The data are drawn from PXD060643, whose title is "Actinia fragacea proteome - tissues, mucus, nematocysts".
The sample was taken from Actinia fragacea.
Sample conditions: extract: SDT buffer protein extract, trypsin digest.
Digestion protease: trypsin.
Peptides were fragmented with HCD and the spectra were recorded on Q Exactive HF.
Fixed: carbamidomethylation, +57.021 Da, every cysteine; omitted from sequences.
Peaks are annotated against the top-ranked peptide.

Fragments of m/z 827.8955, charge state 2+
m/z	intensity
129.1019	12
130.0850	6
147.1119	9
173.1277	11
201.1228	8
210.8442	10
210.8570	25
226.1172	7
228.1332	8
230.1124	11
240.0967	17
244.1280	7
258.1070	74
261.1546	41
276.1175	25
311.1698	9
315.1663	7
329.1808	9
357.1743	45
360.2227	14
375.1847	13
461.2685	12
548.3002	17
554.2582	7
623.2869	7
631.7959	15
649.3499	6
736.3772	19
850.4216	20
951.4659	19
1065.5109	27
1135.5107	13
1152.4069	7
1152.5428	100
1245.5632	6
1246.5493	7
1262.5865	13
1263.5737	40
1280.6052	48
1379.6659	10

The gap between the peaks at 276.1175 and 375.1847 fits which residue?
gap=99.0672; residue=valine (V); residue mass=99.0684

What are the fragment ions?
y1 +K	147.1119
y2 +N	261.1546
y3 +V	360.2227
y4 +T	461.2685
y5 +S	548.3002
y6 +T	649.3499
y7 +S	736.3772
y8 +N	850.4216
y9 +T	951.4659
y10 +N	1065.5109
y11 +S	1152.5428
y12 +Q	1280.6052
y13 +V	1379.6659
b3 +SST	276.1175
b4 +V	375.1847
y1-H2O	129.1019
y1-NH3	130.0850
y2-NH3	244.1280
y11-NH3	1135.5107
y12-H2O	1262.5865
y12-NH3	1263.5737
y12-H2O++	631.7959
b3-H2O	258.1070
b4-H2O	357.1743
int TV-CO	173.1277
int TV	201.1228
int VQ	228.1332
int TVQ-H2O	311.1698
int VQS	315.1663
int TVQ	329.1808

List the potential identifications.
{"SSTVQSNTNSTSTVNK": "99%"}

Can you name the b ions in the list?
b3 and b4.

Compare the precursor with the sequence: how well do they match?
The calculated m/z comes out at 827.8976, for an error of -2.5 ppm.

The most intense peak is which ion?
The ion y11 accounts for m/z 1152.5428: the last 11 residues (SNTNSTSTVNK), charge 1+.

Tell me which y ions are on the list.
y1, y2, y3, y4, y5, y6, y7, y8, y9, y10, y11, y12 and y13.